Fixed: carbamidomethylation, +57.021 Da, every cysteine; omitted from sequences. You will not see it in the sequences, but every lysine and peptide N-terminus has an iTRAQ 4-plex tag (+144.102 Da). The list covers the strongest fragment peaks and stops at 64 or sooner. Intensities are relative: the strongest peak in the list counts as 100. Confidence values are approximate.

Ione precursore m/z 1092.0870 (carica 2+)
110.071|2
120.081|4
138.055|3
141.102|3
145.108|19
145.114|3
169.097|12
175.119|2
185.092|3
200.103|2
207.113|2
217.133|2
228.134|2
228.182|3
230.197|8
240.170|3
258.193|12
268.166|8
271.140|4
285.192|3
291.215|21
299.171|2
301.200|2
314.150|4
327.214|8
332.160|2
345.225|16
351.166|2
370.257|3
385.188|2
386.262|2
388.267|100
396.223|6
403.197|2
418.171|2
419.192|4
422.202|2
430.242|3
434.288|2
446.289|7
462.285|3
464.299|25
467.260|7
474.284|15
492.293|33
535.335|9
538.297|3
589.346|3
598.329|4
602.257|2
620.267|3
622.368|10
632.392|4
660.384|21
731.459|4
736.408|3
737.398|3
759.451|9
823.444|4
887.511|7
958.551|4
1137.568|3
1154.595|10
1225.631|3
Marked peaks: {"y1 +K": 291.215, "y2 +P": 388.267, "y3 +F": 535.335, "y4 +S": 622.368, "y5 +N": 736.408, "y6 +S": 823.444, "y9 +PSF": 1154.595, "y10 +A": 1225.631, "b1 +I": 258.193, "b2 +S": 345.225, "b3 +F": 492.293, "b4 +P": 589.346, "b5 +A": 660.384, "b6 +V": 759.451, "b7 +Q": 887.511, "b8 +A": 958.551, "y2-H2O": 370.257, "y9-NH3": 1137.568, "b2-H2O": 327.214, "b3-H2O": 474.284, "a1": 230.197, "a3": 464.299, "a5": 632.392, "a6": 731.459, "PA-CO internal": 141.102, "PA internal": 169.097, "PS internal": 185.092, "QA internal": 200.103, "VQ internal": 228.134, "PAV internal": 268.166, "QAA internal": 271.140, "AVQ internal": 299.171, "SFP-H2O internal": 314.150, "SFP internal": 332.160, "PAVQ internal": 396.223, "SFPA internal": 403.197, "PSFS internal": 419.192, "PAVQA internal": 467.260, "PAVQAA internal": 538.297, "PSFSNS internal": 620.267, "Imm-F": 120.081, "intact tag": 145.108}
Candidate peptides:
1. ISFPAVQAAPSFSNSFPK, 99%
Mods: only the fixed ones; Calculated monoisotopic mass: 2182.1666 Da; Mass error: -3.3 ppm; Intensity explained: 88%; Bond coverage: 15 of 17; Protein: Tryptophan--tRNA ligase, cytoplasmic (Wars1, P32921); Position in protein: 282-299; Taxon: Mus musculus; Precursor neutral mass: 2182.159 Da

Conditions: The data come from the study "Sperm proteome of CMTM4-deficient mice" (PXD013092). The sample is from Mus musculus. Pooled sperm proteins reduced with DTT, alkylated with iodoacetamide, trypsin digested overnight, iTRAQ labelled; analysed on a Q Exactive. Recorded for this sample: material: sperm; itraq mix: Cmtm4 knockout and wild type. Cleavage enzyme: trypsin. The measurements were made on Q Exactive.